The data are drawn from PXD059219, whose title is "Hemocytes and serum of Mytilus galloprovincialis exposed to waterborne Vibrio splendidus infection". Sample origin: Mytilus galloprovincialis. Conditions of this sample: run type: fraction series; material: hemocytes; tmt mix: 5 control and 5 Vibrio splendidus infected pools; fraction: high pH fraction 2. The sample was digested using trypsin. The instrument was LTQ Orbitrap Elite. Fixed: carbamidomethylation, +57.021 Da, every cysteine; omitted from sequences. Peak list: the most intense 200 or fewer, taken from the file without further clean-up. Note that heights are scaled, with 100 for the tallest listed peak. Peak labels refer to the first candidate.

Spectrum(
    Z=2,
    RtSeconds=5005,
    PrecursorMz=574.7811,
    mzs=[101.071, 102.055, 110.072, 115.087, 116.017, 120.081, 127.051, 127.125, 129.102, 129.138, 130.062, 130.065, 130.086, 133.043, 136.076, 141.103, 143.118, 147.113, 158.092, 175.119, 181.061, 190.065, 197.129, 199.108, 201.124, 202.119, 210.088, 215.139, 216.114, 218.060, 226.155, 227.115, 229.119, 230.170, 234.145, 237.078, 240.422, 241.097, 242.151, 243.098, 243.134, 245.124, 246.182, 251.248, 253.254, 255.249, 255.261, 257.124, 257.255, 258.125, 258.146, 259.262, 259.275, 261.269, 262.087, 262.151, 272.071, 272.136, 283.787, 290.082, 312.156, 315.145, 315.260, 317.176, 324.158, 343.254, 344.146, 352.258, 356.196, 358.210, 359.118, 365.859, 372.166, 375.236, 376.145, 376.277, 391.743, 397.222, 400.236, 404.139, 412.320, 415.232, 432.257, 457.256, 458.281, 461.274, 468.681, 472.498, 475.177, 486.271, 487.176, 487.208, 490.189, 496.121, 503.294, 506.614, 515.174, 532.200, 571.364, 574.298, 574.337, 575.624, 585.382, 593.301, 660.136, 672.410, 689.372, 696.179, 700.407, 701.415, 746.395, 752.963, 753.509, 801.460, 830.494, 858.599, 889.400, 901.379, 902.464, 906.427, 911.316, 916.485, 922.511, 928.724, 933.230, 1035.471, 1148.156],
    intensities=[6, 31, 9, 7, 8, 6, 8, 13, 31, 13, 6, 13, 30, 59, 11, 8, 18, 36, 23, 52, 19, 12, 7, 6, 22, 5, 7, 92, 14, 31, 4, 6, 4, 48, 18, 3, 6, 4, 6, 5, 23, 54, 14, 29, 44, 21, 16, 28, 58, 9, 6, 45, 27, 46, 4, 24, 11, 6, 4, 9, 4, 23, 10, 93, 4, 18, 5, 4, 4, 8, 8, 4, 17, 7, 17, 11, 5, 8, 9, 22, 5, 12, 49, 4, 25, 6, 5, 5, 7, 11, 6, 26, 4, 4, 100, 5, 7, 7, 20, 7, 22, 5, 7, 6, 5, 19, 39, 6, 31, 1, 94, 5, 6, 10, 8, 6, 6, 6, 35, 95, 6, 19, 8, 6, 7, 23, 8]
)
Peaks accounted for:
mz,ion
175.119,y_1 +R
262.151,y_2 +S
375.236,y_3 +I
432.257,y_4 +G
503.294,y_5 +A
689.372,y_6 +W
746.395,y_7 +G
906.427,y_8 +C
1035.471,y_9 +E
243.134,b_2 +LE
158.092,y_1-NH3
245.124,y_2-NH3
358.210,y_3-NH3
415.232,y_4-NH3
486.271,y_5-NH3
889.400,y_8-NH3
215.139,a_2
242.151,internal-AGI
258.146,internal-GIS
315.145,internal-GWA
372.166,internal-GWAG
404.139,internal-CGW
475.177,internal-CGWA
102.055,imm E
133.043,imm C(cam)
What it could be:
#1 LECGWAGISR (99%)
PTMs: only the fixed ones
Molecular formula: C49H77N15O15S
Precursor error: +2.8 ppm
Cleavages seen: 9 of 9
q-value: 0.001
Neutral mass: 1147.548 Da